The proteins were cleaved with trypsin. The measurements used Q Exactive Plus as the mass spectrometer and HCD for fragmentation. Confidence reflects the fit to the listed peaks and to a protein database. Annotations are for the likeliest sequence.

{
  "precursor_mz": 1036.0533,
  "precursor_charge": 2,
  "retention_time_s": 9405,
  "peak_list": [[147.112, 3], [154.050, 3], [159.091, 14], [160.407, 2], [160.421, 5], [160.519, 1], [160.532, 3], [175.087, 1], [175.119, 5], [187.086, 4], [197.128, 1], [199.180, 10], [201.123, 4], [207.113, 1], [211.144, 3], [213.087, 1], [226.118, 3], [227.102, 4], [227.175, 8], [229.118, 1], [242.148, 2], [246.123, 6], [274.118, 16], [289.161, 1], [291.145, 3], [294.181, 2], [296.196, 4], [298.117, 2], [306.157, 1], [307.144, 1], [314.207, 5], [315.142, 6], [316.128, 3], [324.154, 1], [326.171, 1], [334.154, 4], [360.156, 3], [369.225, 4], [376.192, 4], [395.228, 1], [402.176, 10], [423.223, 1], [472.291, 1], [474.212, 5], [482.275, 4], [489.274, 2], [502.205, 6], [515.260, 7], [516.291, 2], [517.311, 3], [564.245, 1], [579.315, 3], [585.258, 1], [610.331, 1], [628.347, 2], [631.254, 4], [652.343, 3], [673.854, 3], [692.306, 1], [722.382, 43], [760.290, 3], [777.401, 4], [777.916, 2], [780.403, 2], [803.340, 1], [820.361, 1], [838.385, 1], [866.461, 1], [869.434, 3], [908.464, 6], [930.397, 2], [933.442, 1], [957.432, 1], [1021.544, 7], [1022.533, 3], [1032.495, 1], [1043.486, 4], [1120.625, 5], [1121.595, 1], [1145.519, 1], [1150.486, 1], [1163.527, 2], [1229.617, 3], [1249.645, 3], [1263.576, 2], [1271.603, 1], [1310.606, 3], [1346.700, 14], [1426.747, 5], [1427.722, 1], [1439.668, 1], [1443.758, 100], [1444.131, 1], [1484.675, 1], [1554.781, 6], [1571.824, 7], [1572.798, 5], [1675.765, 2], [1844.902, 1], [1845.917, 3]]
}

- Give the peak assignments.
  175.119 y1; 289.161 y3; 376.192 y4; 489.274 y5; 652.343 y6; 780.403 y7; 908.464 y8; 1021.544 y9; 1120.625 y10; 1249.645 y11; 1346.700 y12; 673.854 y12++; 1443.758 y13; 722.382 y13++; 1571.824 y14; 1844.902 y16; 227.175 b2; 314.207 b3; 628.347 b5; 1426.747 y13-NH3; 1554.781 y14-NH3; 777.401 y14-H2O++; 296.196 b3-H2O; 482.275 b4-H2O; 610.331 b5-H2O; 199.180 a2; 201.123 internal-IS; 226.118 internal-QP; 227.102 internal-PE; 229.118 internal-EV; 242.148 internal-IQ; 246.123 internal-SW-CO; 274.118 internal-SW; 315.142 internal-WQ; 324.154 internal-PPE; 326.171 internal-PEV; 402.176 internal-SWQ; 423.223 internal-PPEV; 515.260 internal-ISWQ; 159.091 imm. W; 1845.917 y16 13C

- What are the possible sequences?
  IISWQPPEVIQQYLSGGR (very strong, 99%)